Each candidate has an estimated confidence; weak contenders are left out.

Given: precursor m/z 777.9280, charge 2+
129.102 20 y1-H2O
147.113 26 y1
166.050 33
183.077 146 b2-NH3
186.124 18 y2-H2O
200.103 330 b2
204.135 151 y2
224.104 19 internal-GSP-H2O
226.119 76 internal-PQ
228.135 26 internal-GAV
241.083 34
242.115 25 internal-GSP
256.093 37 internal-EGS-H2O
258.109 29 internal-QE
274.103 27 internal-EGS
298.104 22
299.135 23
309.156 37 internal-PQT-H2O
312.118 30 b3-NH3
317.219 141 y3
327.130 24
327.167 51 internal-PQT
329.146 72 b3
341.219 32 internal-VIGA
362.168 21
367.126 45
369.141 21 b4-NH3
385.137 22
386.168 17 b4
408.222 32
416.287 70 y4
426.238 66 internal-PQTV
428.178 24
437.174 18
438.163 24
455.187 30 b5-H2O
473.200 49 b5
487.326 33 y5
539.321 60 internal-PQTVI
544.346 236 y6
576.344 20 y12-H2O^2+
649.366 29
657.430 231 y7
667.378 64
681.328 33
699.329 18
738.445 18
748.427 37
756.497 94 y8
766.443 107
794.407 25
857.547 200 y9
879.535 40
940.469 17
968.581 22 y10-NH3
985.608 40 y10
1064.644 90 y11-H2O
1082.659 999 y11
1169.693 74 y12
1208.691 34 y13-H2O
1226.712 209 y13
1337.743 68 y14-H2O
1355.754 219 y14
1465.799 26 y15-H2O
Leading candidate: AQEGSPQTVIGAVIGK - 99%
Modifications: none; Theoretical neutral mass: 1553.8413 Da; Mass error: +0.1 ppm; Bond coverage: 14 of 15; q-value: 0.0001; Organism: Trichoplusia ni; Observed mass: 1553.841 Da; Residues the ladder does not order: A1-Q2

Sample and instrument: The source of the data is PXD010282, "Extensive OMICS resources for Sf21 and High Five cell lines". The study's record names Spodoptera frugiperda and Trichoplusia ni. Experimental condition: strain: High Five; material: cells; extract: tryptic peptides, high pH reversed-phase prefractionated; method: MaxQuant Andromeda peak list, HCD FTMS. Proteins were subjected to digestion with trypsin. The software merged each recognised isotope cluster into one peak at charge 1.